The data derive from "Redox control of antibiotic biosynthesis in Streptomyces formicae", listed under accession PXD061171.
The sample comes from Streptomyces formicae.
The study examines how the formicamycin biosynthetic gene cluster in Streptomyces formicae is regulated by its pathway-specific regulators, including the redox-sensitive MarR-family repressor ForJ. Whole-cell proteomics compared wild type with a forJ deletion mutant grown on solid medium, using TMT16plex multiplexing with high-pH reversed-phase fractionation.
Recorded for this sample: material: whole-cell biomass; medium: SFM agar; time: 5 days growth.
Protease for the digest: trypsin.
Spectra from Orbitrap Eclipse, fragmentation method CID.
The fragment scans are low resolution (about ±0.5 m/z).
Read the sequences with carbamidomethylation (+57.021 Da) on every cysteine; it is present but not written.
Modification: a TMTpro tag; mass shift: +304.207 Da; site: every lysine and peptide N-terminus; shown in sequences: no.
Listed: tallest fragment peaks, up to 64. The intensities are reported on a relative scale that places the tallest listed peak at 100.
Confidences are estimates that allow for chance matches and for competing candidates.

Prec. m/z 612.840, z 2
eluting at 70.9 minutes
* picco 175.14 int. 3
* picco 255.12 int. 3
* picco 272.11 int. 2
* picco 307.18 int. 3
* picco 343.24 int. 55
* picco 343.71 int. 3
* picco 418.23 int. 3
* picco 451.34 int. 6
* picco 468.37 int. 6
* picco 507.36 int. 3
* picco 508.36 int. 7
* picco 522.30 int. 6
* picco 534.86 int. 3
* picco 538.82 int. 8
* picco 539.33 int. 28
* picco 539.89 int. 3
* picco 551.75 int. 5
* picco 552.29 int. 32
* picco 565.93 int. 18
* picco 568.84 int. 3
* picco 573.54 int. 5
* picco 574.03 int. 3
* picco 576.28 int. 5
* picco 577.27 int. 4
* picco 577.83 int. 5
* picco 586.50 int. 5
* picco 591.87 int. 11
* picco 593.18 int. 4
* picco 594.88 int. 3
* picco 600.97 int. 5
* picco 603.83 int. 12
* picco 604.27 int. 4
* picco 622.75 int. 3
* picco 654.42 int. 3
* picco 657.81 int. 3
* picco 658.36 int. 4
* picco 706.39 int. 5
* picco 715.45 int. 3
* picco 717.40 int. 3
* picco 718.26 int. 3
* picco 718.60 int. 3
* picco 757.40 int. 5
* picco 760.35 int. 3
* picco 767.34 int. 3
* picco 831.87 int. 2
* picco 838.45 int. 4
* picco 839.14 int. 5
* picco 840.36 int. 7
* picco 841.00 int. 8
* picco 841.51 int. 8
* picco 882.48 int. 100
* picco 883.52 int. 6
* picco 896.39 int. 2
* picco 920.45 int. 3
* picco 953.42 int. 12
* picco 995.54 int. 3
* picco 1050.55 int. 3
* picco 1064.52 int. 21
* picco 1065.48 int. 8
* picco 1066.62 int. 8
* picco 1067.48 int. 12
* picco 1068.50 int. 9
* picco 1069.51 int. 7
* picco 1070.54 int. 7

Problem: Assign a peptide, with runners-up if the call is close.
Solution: YWLDAPR
Chance of being right: 0.99

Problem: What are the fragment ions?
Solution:
175.14 y1
255.12 y2-NH3
272.11 y2
343.24 y3
468.37 b1
603.83 precursor-H2O^2
654.42 b2
757.40 y6
767.34 b3
882.48 b4
883.52 b4+i
953.42 b5
1050.55 b6

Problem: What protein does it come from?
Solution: Malonyl CoA-acyl carrier protein transacylase (KY5_7338, A0A291QLG2), residues 2627 to 2633; the same sequence is also encoded elsewhere (other genes: 1).

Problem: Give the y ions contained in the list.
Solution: y1, y2, y3 and y6.

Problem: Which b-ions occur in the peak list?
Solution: b1, b2, b3, b4, b5 and b6.